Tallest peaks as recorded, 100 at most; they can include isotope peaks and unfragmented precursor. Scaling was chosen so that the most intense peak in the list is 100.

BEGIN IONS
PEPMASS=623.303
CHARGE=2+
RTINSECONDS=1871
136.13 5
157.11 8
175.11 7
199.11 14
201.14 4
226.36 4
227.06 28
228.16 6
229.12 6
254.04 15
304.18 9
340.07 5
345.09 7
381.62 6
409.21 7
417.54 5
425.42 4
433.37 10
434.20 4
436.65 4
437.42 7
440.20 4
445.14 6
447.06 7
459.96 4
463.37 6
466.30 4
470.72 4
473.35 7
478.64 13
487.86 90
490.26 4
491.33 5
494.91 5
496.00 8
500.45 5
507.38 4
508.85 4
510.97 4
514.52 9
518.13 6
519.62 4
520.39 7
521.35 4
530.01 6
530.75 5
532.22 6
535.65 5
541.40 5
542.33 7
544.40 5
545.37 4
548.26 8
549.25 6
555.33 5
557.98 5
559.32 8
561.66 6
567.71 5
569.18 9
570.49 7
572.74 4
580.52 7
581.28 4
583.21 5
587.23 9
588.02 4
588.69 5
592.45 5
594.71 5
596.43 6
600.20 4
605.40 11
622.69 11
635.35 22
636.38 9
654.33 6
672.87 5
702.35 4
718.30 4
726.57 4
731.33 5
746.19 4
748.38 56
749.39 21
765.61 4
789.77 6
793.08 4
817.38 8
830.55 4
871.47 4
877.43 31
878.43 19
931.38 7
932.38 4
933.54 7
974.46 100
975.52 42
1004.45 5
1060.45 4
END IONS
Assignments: 175.11 (y1 +R) | 304.18 (y2 +E) | 433.37 (y3 +E) | 548.26 (y4 +D) | 635.35 (y5 +S) | 748.38 (y6 +L) | 877.43 (y7 +E) | 974.46 (y8 +P) | 487.86 (y8^2+) | 157.11 (y1-H2O) | 731.33 (y6-NH3) | 254.04 (b3-H2O) | 434.20 (y3 isotope) | 636.38 (y5 isotope) | 749.39 (y6 isotope) | 878.43 (y7 isotope) | 975.52 (y8 isotope)
Rank 1: ASLPELSDEER
Reliability: almost certain
Alternatives: none
Modified residues: none
Calculated monoisotopic mass: 1244.5885 Da
Explained intensity: 48%
Backbone bonds with an ion: 8 of 10
Stretches of unproven order: A1-L3

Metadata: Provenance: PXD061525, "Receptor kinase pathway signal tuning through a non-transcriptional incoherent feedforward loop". This one is from Arabidopsis thaliana. Protease for the digest: trypsin. The instrument used was Orbitrap Fusion. MS2 resolution: low (0.5 m/z tolerance).